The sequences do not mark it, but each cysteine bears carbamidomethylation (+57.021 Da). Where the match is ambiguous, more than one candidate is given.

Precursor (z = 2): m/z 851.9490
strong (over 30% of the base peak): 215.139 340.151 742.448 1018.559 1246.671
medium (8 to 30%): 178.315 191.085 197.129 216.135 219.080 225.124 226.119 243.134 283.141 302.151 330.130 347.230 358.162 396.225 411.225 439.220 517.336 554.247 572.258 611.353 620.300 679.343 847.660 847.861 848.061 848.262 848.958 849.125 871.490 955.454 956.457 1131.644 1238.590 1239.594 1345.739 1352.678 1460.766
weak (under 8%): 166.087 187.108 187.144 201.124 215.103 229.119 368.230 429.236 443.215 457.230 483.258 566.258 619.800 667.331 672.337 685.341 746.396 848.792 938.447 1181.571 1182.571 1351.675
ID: EIDVDIFEPQGISKL, probability 99%
Monoisotopic mass: 1701.8825 Da; Intensity explained: 67%; Bonds covered: 9 of 14; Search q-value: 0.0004; Taxon: Homo sapiens
Fragment ions: 347.230 y3+ +SKL, 517.336 y5+ +GI, 742.448 y7+ +PQ, 871.490 y8+ +E, 1018.559 y9+ +F, 1131.644 y10+ +I, 1246.671 y11+ +D, 1345.739 y12+ +V, 1460.766 y13+ +D, 243.134 b2+ +EI, 358.162 b3+ +D, 457.230 b4+ +V, 572.258 b5+ +D, 685.341 b6+ +I, 225.124 b2-H2O+, 340.151 b3-H2O+, 439.220 b4-H2O+, 554.247 b5-H2O+, 667.331 b6-H2O+, 215.139 a2+, 429.236 a4+, 187.108 int. DV-CO, 201.124 int. IS, 215.103 int. DV, 216.135 int. SK, 226.119 int. PQ, 229.119 int. ID, 283.141 int. PQG, 330.130 int. DVD, 396.225 int. PQGI, 443.215 int. IDVD, 483.258 int. PQGIS, 611.353 int. PQGISK

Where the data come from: Sample source (organism): Homo sapiens. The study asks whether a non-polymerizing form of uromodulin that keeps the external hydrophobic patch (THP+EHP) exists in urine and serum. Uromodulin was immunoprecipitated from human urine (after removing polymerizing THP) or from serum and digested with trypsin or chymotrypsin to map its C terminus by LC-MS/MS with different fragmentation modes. Recorded for this sample: method: Orbitrap Fusion Lumos, chymotrypsin digest, EThcD. Digestion was done with chymotrypsin. Tandem mass spectra were obtained by HCD.